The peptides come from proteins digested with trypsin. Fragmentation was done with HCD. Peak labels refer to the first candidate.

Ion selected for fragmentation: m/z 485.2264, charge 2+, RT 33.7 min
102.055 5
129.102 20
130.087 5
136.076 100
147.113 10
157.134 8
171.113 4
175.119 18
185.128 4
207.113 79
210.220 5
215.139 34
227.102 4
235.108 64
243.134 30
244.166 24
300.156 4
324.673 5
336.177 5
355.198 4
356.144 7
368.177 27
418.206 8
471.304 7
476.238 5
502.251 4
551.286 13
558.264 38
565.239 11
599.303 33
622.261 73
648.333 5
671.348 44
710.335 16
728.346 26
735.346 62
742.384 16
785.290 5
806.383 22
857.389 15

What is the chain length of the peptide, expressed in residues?
8 residues in total.

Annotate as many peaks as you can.
y1 +R (175.119); y3 +QD (418.206); y4 +M(ox) (565.239); y5 +G (622.261); y6 +L (735.346); y6^2 (368.177); y7 +A (806.383); b2 +YA (235.108); y5-CH4SO (558.264); y6-CH4SO (671.348); y6-CH4SO^2 (336.177); y7-CH4SO (742.384); a2 (207.113); int. AL-CO (157.134); int. LG (171.113); int. AL (185.128); immonium Y (136.076)

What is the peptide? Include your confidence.
YALGM(ox)QDR (confidence 99%)

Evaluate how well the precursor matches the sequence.
Theoretical m/z = 485.2266, thus error = -0.3 ppm.